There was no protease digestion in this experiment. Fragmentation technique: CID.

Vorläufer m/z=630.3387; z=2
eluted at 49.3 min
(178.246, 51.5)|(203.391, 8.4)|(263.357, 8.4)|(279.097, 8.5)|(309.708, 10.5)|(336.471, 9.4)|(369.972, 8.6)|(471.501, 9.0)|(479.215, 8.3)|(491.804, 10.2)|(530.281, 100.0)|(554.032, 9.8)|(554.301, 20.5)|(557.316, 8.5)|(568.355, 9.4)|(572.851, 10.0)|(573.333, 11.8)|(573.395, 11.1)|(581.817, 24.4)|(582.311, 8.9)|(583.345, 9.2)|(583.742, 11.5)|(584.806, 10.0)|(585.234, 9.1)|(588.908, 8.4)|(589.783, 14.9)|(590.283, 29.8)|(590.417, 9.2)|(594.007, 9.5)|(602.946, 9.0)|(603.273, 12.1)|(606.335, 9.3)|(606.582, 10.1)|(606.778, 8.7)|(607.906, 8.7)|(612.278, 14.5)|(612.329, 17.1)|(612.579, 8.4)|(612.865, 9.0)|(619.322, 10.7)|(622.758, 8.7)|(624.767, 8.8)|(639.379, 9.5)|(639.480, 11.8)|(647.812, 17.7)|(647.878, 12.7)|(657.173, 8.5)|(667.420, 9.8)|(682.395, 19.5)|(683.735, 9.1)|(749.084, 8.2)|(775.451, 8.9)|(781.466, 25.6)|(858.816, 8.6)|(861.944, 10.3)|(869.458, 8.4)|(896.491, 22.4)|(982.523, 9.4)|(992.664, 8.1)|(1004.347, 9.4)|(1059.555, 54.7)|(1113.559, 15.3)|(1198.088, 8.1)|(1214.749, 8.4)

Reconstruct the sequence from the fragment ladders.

For precursor m/z 630.3387 and charge 2+: neutral mass 1258.663 Da.

y series, read from the C-terminus, starting from water plus a proton (19.018):
y? 554.301: +535.283 = an unassigned stretch
y? 682.395: +128.094 = K
y? 781.466: +99.071 = V
y? 896.491: +115.025 = D
y? 1059.555: +163.064 = Y
Intact peptide (MH+) less the final y ion: 200.12 = a gap that may be L/I + S, or T + V (this step gives no order)

b series, reading in from the N-terminus, initial value a proton (1.007):
b? 479.215: +478.208 = an unassigned stretch
b? 982.523: +503.308 = an unassigned stretch
b? 1113.559: +131.036 = M
Delta mass, final b ion to full peptide (MH+ minus water): 128.10 = K

The complement of y 554.301 lies 276.15 from b 982.523: a gap that may be L/I + Y (this step gives no order)

Reading, N- to C-terminus: {200.12}YDVK{276.15}MK (unresolved stretches are given as masses).

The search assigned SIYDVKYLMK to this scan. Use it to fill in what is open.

- SI: calculated 200.116, observed 200.12
- YL: calculated 276.147, observed 276.15
The whole peptide comes to 1258.663 Da, against 1258.663 measured.

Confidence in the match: high
Ions assigned: 530.28 [y8++], 1059.56 [y8], 781.47 [y6], 896.49 [y7], 554.30 [y4], 682.40 [y5], 1113.56 [b9], 982.52 [b8], 479.22 [b4]